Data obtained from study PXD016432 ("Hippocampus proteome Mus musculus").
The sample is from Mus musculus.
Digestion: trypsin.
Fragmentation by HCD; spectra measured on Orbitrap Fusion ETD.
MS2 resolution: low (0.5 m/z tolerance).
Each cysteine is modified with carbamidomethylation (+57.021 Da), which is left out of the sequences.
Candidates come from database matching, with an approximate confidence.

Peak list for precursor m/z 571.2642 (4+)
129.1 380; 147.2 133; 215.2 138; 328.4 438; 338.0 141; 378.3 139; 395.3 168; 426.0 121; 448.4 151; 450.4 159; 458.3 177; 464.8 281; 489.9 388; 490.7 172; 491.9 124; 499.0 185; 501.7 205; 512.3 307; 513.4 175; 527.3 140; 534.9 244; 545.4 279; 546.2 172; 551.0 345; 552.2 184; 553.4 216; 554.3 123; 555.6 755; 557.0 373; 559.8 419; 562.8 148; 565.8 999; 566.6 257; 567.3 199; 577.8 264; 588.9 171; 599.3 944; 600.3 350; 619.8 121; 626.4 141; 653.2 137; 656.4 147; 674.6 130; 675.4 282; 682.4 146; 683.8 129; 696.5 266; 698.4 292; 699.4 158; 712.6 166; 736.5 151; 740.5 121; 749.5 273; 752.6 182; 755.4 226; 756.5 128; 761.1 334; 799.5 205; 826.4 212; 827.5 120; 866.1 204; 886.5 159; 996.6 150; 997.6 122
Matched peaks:
147.2 → y1
395.3 → y7 2+
588.9 → y10 2+
653.2 → y11 2+
696.5 → y12 2+
761.1 → y13 2+
866.1 → y15 2+
577.8 → y15 3+
489.9 → b8 2+
129.1 → y1-H2O
656.4 → y6-H2O
Candidates:
#1 M[Oxidation]PCFPIESKEEEDKAEQAK | firm, 98%
Modified residues: oxidation on M1; Precursor mass error: +1.5 ppm; Matched intensity: 17%; Bond coverage: 7 of 18; Organism: Mus musculus; Observed mass: 2281.028 Da; Stretches of unproven order: M1-F4, P5-I6, D13-A18